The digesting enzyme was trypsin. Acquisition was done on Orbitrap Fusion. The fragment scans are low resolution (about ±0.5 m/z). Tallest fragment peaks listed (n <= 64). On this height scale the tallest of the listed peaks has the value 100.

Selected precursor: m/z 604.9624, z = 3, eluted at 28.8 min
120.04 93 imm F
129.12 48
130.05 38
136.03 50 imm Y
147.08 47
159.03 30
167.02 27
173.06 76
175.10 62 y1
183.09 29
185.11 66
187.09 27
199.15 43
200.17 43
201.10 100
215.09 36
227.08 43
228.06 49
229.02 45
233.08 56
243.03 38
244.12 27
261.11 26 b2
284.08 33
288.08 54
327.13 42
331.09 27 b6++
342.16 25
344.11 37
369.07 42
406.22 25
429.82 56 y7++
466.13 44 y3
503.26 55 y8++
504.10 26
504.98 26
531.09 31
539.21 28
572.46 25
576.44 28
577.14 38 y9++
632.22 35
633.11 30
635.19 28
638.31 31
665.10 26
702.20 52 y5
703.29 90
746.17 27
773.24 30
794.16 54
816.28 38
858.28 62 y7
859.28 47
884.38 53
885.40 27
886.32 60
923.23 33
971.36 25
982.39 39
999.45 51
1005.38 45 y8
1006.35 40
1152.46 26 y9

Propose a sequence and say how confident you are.
EMTADIFFGVVHYQR
Conf.: 99%
Alternative assignments: nothing close

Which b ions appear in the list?
b2 and b6.

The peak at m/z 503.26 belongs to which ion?
m/z 503.26 = y8++; the last 8 residues (FGVVHYQR), charge 2+.

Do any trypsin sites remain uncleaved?
No, none.

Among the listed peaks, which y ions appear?
y1, y3, y5, y7, y8 and y9.